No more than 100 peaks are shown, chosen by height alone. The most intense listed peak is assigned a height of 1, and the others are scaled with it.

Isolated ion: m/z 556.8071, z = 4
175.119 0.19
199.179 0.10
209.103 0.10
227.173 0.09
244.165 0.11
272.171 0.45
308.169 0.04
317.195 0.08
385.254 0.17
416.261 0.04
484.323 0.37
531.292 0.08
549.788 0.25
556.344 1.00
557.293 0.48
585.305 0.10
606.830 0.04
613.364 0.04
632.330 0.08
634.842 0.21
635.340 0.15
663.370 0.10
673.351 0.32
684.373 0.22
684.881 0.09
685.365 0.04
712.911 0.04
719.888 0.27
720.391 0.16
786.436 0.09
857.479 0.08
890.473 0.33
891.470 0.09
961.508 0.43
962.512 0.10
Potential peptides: {"TKLSN[+0.9840]GALAVVAHAGGYEVIPR": 0.90}
Modifications: deamidation on N5 | Theoretical neutral mass: 2223.2012 Da | Share of listed intensity explained: 64% | Backbone bonds with an ion: 13 of 21 | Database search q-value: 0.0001 | From protein: Nucleoprotein/polynucleotide-associated enzyme (PP_1658, Q88MB6) | Protein's organism: Pseudomonas putida
Assignments:
ion	m/z
y1	175.119
int. AH	209.103
y2	272.171
int. VAH	308.169
y3	385.254
y4	484.323
y10²⁺	549.788
y11²⁺	585.305
y5	613.364
y12²⁺	634.842
y12²⁺ isotope	635.340
b7	673.351
y13²⁺	684.373
y14²⁺	719.888
y14²⁺ isotope	720.391
b8	786.436
b9	857.479
y8	890.473
y8 isotope	891.470
y9	961.508
y9 isotope	962.512

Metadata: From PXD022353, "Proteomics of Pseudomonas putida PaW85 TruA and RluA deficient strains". The sample originates from Pseudomonas putida KT2440. Sample details: strain: PaW85 (KT2440 isogenic); material: whole cells; genotype: wild type; medium: M9 glucose + casamino acids; time: mid-log phase. Proteins were subjected to digestion with trypsin. Instrument used: LTQ Orbitrap XL.